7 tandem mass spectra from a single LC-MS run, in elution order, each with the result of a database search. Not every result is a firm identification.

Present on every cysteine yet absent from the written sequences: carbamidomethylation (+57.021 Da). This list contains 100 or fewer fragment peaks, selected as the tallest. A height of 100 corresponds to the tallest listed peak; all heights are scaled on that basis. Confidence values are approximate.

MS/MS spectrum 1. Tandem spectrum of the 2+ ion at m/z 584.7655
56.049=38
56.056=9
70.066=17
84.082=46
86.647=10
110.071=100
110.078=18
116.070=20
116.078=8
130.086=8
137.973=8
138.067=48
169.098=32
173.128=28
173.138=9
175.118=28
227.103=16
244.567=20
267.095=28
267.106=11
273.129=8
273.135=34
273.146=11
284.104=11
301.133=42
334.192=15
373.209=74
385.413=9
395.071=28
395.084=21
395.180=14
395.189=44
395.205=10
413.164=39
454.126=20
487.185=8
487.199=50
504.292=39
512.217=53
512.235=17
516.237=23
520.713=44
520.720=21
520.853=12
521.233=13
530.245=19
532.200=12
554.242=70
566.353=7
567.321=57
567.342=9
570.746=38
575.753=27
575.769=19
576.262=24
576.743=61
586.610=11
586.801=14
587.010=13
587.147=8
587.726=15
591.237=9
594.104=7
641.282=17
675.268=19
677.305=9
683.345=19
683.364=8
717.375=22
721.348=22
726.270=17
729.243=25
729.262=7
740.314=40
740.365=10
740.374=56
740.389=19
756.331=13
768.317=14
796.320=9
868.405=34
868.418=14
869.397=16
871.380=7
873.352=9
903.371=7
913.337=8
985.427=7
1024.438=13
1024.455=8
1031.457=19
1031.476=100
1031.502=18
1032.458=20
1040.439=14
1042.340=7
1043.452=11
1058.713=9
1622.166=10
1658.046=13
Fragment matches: [(395.189, "y3 +PE(na)K"), (868.405, "y8"), (1031.457, "y9 +Y"), (516.237, "y9²⁺"), (301.133, "b2 +HY"), (487.199, "b4 +EG"), (675.268, "b6 +ST"), (871.380, "b8 +VP"), (130.086, "y1-NH3"), (721.348, "y7-H2O"), (756.331, "b7-H2O"), (273.135, "a2"), (575.753, "precursor-H2O²⁺"), (576.262, "precursor-NH3²⁺"), (70.066, "Imm-P"), (84.082, "Imm-K-NH3"), (110.071, "Imm-H"), (1032.458, "y9 13C")]
Putative peptide: HYEGSTVPEK and a sodium ion in place of a proton (+21.982 Da), position not fixed by the fragments
Confidence: highly likely

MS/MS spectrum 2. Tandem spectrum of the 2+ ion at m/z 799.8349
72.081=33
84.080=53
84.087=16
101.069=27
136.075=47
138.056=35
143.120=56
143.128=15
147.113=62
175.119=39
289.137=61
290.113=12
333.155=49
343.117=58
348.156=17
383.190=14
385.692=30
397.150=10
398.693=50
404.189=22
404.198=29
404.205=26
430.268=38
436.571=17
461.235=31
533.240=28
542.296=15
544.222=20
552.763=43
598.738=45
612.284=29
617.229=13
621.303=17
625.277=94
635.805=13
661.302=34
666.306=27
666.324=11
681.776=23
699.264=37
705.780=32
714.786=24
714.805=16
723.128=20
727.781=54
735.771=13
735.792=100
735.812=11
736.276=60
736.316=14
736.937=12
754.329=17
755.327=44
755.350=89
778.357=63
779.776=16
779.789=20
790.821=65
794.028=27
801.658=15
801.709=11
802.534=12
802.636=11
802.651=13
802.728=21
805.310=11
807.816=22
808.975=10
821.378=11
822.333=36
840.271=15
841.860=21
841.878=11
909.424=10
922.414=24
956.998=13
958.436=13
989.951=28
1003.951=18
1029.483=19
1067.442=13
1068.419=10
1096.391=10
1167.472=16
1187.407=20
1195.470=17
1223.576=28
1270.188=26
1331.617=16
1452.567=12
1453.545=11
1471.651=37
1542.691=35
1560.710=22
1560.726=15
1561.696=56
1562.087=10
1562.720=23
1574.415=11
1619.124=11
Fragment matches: -
Putative peptide: no confident match

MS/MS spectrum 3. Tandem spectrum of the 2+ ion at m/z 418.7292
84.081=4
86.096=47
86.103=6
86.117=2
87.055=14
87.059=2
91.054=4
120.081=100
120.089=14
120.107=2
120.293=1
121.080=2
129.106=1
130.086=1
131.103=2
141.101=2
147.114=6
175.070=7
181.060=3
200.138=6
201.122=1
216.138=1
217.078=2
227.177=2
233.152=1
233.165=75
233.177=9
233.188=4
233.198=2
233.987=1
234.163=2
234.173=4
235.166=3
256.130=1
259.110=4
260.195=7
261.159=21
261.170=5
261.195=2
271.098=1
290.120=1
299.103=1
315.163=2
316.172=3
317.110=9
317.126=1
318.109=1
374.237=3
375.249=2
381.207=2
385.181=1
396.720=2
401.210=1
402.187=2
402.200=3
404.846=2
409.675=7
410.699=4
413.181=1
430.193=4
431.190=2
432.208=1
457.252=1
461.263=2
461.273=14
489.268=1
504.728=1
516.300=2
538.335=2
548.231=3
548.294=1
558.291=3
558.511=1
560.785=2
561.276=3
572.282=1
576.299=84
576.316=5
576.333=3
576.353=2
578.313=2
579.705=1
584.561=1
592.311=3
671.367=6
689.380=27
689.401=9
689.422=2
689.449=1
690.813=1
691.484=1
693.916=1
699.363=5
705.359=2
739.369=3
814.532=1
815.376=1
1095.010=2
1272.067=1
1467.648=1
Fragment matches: [(147.114, "y1 +K"), (260.195, "y2 +I"), (374.237, "y3 +N"), (461.273, "y4 +S"), (576.299, "y5 +D"), (689.380, "y6 +L"), (261.159, "b2 +FL"), (130.086, "y1-NH3"), (558.291, "y5-H2O"), (671.367, "y6-H2O"), (233.165, "a2"), (315.163, "int(SNI)"), (317.110, "int(DSN)"), (430.193, "int(LDSN)"), (84.081, "Imm-K-NH3"), (86.096, "Imm-L/I"), (87.055, "Imm-N"), (120.081, "Imm-F")]
Putative peptide: FLDSNIK
Confidence: almost certain
Molecular formula: C38H61N9O12 | Monoisotopic mass: 835.4440 Da | Mass error: -0.1 ppm

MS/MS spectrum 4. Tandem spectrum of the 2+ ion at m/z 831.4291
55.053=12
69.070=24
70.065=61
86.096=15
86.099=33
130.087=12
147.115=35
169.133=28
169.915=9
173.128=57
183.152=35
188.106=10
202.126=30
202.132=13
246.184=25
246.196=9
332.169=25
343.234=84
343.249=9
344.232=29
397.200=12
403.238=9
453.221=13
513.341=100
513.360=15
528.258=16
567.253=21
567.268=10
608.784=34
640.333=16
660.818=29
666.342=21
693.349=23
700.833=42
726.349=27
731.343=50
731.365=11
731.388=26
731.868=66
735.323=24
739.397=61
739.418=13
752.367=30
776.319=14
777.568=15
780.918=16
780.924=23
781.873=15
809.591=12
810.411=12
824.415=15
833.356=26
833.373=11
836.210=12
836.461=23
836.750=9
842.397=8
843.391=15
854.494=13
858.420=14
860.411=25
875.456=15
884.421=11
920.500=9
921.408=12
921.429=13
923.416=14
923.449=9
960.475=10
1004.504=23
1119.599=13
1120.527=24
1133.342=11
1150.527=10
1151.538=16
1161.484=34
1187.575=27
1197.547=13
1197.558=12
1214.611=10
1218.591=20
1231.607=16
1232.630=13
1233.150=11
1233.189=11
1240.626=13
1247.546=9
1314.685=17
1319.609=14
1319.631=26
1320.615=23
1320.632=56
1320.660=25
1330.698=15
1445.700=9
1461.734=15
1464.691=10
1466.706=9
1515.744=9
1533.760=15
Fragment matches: [(147.115, "y1 +K"), (246.184, "y2 +V"), (343.234, "y3 +P"), (513.341, "y5 +GI"), (875.456, "y8 +NPE(na)"), (1004.504, "y9 +E"), (1231.607, "y11 +NI"), (1330.698, "y12 +V"), (1461.734, "y13 +M"), (731.365, "y13²⁺"), (780.918, "y14²⁺ +V"), (332.169, "b3 +TVM"), (1319.631, "b12"), (1515.744, "b14 +PV"), (130.087, "y1-NH3"), (858.420, "y8-NH3"), (1214.611, "y11-NH3"), (528.258, "b5-NH3"), (884.421, "b8-NH3"), (173.128, "a2"), (70.065, "Imm-P"), (86.096, "Imm-L/I")]
Putative peptide: TVMVNIENPEGIPVK, carrying a sodium ion in place of a proton (+21.982 Da) at an undetermined site
Confidence: highly likely

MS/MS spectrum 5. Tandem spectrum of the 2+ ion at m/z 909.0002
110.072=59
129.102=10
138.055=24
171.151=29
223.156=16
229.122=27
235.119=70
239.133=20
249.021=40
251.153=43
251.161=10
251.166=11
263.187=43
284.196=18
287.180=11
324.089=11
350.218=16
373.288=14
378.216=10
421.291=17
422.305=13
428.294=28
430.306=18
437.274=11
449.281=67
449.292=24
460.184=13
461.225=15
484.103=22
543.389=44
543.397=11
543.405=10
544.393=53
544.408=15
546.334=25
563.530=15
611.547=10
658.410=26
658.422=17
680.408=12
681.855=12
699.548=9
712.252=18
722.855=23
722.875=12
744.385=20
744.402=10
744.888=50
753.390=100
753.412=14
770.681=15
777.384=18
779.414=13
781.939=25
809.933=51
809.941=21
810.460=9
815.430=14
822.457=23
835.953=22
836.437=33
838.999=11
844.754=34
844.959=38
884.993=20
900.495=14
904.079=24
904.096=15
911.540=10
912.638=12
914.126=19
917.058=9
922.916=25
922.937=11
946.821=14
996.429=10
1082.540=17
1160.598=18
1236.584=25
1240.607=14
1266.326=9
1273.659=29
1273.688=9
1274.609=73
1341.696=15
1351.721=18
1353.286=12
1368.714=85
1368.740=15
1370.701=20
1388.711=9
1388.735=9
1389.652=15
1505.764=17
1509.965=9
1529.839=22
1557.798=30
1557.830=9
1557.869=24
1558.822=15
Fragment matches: [(373.288, "y3 +LIK"), (430.306, "y4 +G"), (543.389, "y5 +I"), (680.408, "y6 +D(na)"), (1368.714, "y12"), (1505.764, "y13 +H"), (753.390, "y13²⁺"), (809.933, "y14²⁺ +L"), (449.292, "b4"), (546.334, "b5 +P"), (1274.609, "b11"), (722.855, "b13²⁺ +IG"), (1557.798, "b14 +L"), (779.414, "b14²⁺"), (835.953, "b15²⁺ +I"), (129.102, "y1-H2O"), (744.385, "y13-H2O²⁺"), (744.888, "y13-NH3²⁺"), (171.151, "a2"), (421.291, "a4"), (900.495, "precursor-NH3²⁺"), (284.196, "int(IGL)"), (350.218, "int(VLH)"), (110.072, "Imm-H")]
Putative peptide: VVLHPNYSQVDIGLIK with a sodium ion in place of a proton (+21.982 Da) (unlocalised)
Confidence: highly likely

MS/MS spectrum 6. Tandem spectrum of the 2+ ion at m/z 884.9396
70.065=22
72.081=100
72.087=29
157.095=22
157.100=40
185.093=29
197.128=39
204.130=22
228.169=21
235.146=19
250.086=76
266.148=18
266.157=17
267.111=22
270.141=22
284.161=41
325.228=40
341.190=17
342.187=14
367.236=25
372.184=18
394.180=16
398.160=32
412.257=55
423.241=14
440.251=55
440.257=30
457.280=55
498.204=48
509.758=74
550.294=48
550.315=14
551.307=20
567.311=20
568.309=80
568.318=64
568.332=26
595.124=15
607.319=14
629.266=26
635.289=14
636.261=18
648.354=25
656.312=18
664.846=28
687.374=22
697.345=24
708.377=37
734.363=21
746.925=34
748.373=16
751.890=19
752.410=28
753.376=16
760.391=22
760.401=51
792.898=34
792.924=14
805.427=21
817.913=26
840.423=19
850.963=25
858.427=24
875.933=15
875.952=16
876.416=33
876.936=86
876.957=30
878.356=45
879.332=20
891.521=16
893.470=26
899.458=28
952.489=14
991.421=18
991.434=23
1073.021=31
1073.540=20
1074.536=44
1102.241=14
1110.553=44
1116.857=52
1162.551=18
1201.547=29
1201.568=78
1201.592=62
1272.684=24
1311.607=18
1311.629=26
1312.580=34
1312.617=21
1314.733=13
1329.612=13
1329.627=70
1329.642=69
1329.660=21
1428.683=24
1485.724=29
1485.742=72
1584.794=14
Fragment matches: [(250.086, "y2 +CA"), (498.204, "y4 +TF"), (878.356, "y7 +NEH"), (991.434, "y8 +L"), (1201.568, "y10 +PI"), (1329.627, "y11 +Q"), (1428.683, "y12 +V"), (1485.724, "y13 +G"), (1584.794, "y14 +V"), (792.898, "y14²⁺"), (185.093, "b2 +SP"), (284.161, "b3 +V"), (440.251, "b5 +GV"), (568.309, "b6 +Q"), (891.521, "b9 +PIL"), (760.401, "b14²⁺"), (840.423, "b15²⁺ +C"), (1311.607, "y11-H2O"), (1312.617, "y11-NH3"), (656.312, "y11-H2O²⁺"), (734.363, "y13-H2O²⁺"), (266.148, "b3-H2O"), (550.294, "b6-H2O"), (751.890, "b14-NH3²⁺"), (157.095, "a2"), (412.257, "a5"), (875.933, "precursor-H2O²⁺"), (876.416, "precursor-NH3²⁺"), (70.065, "Imm-P"), (72.081, "Imm-V")]
Putative peptide: SPVGVQPILNEHTFCA
Confidence: almost certain
Molecular formula: C78H121N21O24S | Monoisotopic mass: 1767.8614 Da | Mass error: +1.8 ppm

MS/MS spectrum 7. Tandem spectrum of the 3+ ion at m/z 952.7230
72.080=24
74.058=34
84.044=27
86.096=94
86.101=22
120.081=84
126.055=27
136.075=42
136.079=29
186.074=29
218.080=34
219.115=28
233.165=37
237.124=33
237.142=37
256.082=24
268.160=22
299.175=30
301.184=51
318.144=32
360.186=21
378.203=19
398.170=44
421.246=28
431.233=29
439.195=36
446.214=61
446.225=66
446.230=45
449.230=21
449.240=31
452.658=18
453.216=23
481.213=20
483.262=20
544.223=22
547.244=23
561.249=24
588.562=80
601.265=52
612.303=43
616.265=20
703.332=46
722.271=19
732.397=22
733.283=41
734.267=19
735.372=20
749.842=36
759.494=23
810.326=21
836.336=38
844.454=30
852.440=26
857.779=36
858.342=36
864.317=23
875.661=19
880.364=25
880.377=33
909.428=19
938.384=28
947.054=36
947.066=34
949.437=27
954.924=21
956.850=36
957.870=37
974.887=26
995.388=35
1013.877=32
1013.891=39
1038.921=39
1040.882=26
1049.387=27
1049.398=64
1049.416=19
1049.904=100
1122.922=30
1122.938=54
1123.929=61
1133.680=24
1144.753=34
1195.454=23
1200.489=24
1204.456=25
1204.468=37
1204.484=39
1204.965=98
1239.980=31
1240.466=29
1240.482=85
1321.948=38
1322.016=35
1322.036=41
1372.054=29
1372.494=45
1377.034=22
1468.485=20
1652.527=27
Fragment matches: [(446.225, "y4"), (561.249, "y5 +D"), (880.364, "y8 +FGD"), (995.388, "y9 +D"), (956.850, "y18²⁺"), (1013.877, "y20²⁺ +GG"), (1049.398, "y21²⁺ +A"), (1122.938, "y22²⁺ +F"), (1204.468, "y23²⁺ +Y"), (1239.980, "y24²⁺ +A"), (1372.054, "y26²⁺ +TY"), (378.203, "b3 +LTY"), (449.240, "b4 +A"), (612.303, "b5 +Y"), (544.223, "y5-NH3"), (1040.882, "y21-NH3²⁺"), (1195.454, "y23-H2O²⁺"), (360.186, "b3-H2O"), (431.233, "b4-H2O"), (421.246, "a4"), (947.054, "precursor-NH3³⁺"), (398.170, "int(YAY)"), (439.195, "int(YFAG)"), (453.216, "int(AYFA)"), (86.096, "Imm-L/I"), (120.081, "Imm-F"), (136.075, "Imm-Y"), (1049.904, "y21²⁺ 13C"), (1204.965, "y23²⁺ 13C"), (1240.482, "y24²⁺ 13C")]
Putative peptide: LTYAYFAGGDAGDAFDGFDFGDDPSDK, carrying a sodium ion in place of a proton (+21.982 Da) at an undetermined site
Confidence: about even

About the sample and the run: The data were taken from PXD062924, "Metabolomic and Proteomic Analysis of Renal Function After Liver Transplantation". The material is from Homo sapiens. The protein sample was treated with trypsin for digestion. Fragmentation: CID.